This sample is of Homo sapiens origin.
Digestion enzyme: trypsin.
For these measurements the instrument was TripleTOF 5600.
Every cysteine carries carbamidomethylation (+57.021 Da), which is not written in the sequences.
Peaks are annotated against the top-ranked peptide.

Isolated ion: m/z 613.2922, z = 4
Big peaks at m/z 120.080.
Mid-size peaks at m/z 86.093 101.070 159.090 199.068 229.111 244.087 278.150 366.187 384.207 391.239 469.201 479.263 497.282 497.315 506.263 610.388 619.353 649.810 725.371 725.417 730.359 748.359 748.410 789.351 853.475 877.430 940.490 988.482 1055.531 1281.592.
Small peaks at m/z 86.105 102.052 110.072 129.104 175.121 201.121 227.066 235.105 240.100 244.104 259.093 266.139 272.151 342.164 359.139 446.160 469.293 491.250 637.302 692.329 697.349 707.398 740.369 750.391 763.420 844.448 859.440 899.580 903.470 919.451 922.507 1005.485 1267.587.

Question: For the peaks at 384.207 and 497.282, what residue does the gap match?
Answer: Subtraction gives 113.075, which matches the residue mass of leucine or isoleucine (L/I) (113.084).

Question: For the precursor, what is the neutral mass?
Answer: With 1.00728 as the proton mass, (m/z − 1.00728) × 4 = 2449.140 Da.

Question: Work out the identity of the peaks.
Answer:
- y2, 278.150
- y3, 391.239
- y4, 506.263
- y5, 619.353
- y7, 877.430
- y8, 1005.485
- y10, 1267.587
- b3, 384.207
- b4, 497.282
- b8, 940.490
- b9, 1055.531
- b11++, 649.810
- y1-H2O, 129.104
- y7-H2O, 859.440
- y8-NH3, 988.482
- b3-H2O, 366.187
- b6-H2O, 707.398
- b11-NH3, 1281.592
- a4, 469.293
- EE internal, 259.093
- HLLD internal, 479.263
- immonium Q, 101.070
- immonium H, 110.072
- immonium F, 120.080

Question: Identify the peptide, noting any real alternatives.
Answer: FVHLLDQSDQDFQEELDLMK
Match confidence: confident, 99%

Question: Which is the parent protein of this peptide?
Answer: Ras GTPase-activating-like protein IQGAP1 (IQGAP1, P46940), residues 872 to 891.

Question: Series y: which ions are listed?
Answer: y2, y3, y4, y5, y7, y8 and y10.

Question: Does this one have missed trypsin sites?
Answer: No.